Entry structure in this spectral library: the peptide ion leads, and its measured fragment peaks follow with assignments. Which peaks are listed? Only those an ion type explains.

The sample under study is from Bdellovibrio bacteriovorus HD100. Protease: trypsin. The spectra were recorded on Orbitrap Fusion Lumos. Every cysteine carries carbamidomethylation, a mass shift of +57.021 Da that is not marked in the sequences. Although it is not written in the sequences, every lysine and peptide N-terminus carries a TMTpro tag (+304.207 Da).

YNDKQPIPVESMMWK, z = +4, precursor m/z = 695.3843
159.091[11] = immonium W
305.214[10] = cleaved tag
310.690[9] = y2-NH3++
319.202[2] = y2++
326.170[12] = internal PVE
413.201[10] = internal PVES
451.319[53] = y1
468.277[7] = b1
582.320[3] = b2
629.357[97] = b5++
637.398[51] = y2
677.884[15] = b6++
697.346[10] = b3
734.425[100] = b7++
768.438[20] = y3
832.484[8] = b9++
897.004[5] = b10++
899.480[3] = y4
931.518[10] = b11-H2O++
940.525[7] = b11++
969.479[7] = y5-NH3
986.505[4] = y5
1115.555[3] = y6
1257.710[4] = b5
1311.686[4] = y8
1467.840[3] = b7
Probability: 99%

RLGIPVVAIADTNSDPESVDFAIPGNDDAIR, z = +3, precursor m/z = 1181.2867
175.118[5] = y1
359.239[11] = y3
429.207[5] = y8++
474.267[10] = y4
520.351[10] = b7++
528.229[7] = internal PESVD
555.869[26] = b8++
612.411[13] = b9++
647.928[6] = b10++
648.428[6] = b10++ isotope
675.295[5] = internal PESVDF
705.443[20] = b11++
716.513[6] = a4
727.473[3] = b4-NH3
744.502[10] = b4
755.957[4] = b12++
760.357[6] = y7
812.987[8] = b13++
840.385[6] = y8-NH3
856.501[6] = b14++
857.407[100] = y8
905.014[3] = b15-H2O++
905.509[8] = b15-NH3++
914.015[47] = b15++
970.493[13] = y9
1011.691[5] = a7
1018.055[4] = b17-H2O++
1027.063[6] = b17++
1039.695[5] = b7
1041.532[11] = y10
1070.581[4] = b18++
1110.733[6] = b8
1177.623[8] = b20++
1178.129[13] = b20++ isotope
1188.605[13] = y11
1195.822[5] = a9
1223.813[7] = b9
1251.160[5] = b21++
1278.174[5] = b22-NH3++
1294.848[7] = b10
1303.619[15] = y12
1402.701[6] = y13
1409.879[7] = b11
1715.816[10] = y16
1716.825[13] = y16 isotope
1827.025[8] = b15
Probability: 99%

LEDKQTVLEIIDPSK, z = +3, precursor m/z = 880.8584
243.134[2] = internal LE
305.214[6] = cleaved tag
318.206[4] = y3++
418.298[7] = b1
451.320[13] = y1
480.286[2] = y6-NH3++
538.352[8] = y2
547.341[4] = b2
611.867[8] = b5++
635.405[100] = y3
653.389[4] = b6-H2O++
662.389[22] = b6++
702.921[6] = b7-H2O++
711.926[24] = b7++
750.431[25] = y4
768.470[22] = b8++
832.989[52] = b9++
863.515[14] = y5
889.531[16] = b10++
946.077[3] = b11++
976.598[8] = y6
990.110[2] = y12++
990.607[2] = y12++ isotope
1003.588[17] = b12++
1105.639[5] = y7
1218.722[5] = y8
1317.794[2] = y9
1422.849[2] = b7
1664.983[2] = b9
2006.162[2] = b12
2007.164[4] = b12 isotope
Probability: 99%